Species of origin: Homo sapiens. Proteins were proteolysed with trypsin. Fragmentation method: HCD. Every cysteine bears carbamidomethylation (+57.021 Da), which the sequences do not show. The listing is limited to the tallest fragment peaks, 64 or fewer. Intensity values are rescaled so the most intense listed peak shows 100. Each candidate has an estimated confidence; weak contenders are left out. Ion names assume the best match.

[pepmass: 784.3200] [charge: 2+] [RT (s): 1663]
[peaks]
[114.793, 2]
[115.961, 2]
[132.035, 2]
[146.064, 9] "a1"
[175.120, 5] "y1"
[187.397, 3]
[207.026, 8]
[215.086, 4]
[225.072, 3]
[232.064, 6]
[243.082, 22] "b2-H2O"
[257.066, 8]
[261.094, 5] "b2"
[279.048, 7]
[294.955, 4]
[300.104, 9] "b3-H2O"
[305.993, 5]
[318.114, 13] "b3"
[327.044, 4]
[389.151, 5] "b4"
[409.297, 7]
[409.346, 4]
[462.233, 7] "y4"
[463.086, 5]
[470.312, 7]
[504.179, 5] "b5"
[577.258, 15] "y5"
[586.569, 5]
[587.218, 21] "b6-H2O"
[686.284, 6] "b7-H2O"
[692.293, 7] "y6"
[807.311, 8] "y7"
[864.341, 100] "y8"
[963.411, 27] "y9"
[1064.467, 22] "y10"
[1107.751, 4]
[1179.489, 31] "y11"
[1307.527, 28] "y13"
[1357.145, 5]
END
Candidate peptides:
* [Acetyl]-MSGADTVGDDDEASR 0.99
Modifications: acetylation on the N-terminus; Molecular formula: C59H94N18O30S; Calculated mass: 1566.6104 Da; Precursor mass error: +9.6 ppm; Backbone bonds with an ion: 11 of 14; Species: Homo sapiens